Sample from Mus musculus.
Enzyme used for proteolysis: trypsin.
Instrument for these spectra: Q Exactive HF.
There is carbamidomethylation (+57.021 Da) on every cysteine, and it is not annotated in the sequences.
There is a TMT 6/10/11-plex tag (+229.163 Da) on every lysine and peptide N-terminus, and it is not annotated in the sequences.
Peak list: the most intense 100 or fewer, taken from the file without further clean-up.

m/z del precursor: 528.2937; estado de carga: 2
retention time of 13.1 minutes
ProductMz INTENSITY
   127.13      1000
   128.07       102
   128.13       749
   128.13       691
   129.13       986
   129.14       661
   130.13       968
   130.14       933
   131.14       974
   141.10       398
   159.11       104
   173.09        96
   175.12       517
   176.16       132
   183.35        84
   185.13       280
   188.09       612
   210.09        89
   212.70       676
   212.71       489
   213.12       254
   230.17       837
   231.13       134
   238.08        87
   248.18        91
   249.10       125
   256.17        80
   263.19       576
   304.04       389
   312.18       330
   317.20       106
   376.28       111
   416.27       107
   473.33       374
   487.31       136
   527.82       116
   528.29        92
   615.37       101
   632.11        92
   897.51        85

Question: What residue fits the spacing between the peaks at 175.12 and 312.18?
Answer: Between the peaks lies a gap of 137.06, matching histidine (H), for which the residue mass is 137.06.

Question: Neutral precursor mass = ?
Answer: Subtract 1.00728 from the m/z and multiply the result by 2: 1054.573 Da.

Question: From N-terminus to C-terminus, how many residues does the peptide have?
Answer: Number of residues: 7.

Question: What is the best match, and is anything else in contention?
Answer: SVAQEHR - secure

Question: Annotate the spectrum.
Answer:
y(1)	175.12
y(2)	312.18
b(1)	317.20
b(2)	416.27
b(3)	487.31
b(4)	615.37
p^2	528.29
whole tag	230.17
reporter	127.13
reporter	128.13
reporter	128.13
reporter	129.13
reporter	129.14
reporter	130.13
reporter	130.14
reporter	131.14

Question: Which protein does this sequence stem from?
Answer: Cingulin-like protein 1 (Cgnl1, Q6AW69), residues 430 to 436.

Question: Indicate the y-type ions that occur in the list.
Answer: y1 and y2.

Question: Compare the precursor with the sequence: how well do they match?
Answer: Since the calculated m/z is 528.2934, the error works out to +0.6 ppm.

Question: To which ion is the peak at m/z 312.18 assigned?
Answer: The ion y(2) gives the peak at m/z 312.18; it corresponds to the last 2 residues (HR), charge 1+.